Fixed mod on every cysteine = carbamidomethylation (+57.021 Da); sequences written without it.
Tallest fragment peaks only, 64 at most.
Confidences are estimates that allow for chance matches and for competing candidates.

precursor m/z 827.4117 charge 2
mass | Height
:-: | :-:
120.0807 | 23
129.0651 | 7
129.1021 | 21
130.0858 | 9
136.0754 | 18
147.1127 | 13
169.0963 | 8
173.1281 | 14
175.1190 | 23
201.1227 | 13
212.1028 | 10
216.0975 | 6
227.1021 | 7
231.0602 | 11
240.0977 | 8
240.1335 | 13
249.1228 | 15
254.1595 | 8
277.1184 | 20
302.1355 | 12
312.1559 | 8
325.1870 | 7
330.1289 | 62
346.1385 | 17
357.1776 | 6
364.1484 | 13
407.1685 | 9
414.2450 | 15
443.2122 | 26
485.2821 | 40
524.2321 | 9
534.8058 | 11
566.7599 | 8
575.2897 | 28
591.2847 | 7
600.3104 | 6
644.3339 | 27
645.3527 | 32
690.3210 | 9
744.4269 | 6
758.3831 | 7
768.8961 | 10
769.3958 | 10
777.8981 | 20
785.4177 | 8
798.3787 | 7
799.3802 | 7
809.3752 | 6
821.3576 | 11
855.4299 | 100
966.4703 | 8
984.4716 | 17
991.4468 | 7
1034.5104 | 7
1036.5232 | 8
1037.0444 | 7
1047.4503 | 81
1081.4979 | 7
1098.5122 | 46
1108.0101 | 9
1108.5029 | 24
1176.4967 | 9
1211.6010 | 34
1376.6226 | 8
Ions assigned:
- y1 +R, 175.12
- y4 +PAA, 414.25
- y5 +A, 485.28
- y6 +D, 600.31
- y8 +SA, 758.38
- y9 +P, 855.43
- y10 +E, 984.47
- y11 +N, 1098.51
- y12 +L, 1211.60
- b2 +DD, 231.06
- b3 +V, 330.13
- b4 +I, 443.21
- b7 +LNE, 799.38
- y10-18, 966.47
- y11-17, 1081.50
- a3, 302.14
- internal-APA, 240.13
- internal-LNE, 357.18
Call: DDVILNEPSADAPAAR
Posterior probability: 99%
Modified residues: none
Monoisotopic mass: 1652.8006 Da
Mass error: +5.0 ppm
Matched intensity: 41%
Cleavages seen: 11 of 15
Protein: Integral membrane protein 2B (Itm2b, O89051)
Precursor neutral mass: 1652.809 Da
Order taken from the database: S9-A10, P13-A15

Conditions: The sample was taken from Mus musculus. Sample details: genotype: wild type. Digestion of the proteins employed trypsin. Instrument: Q Exactive Plus, HCD.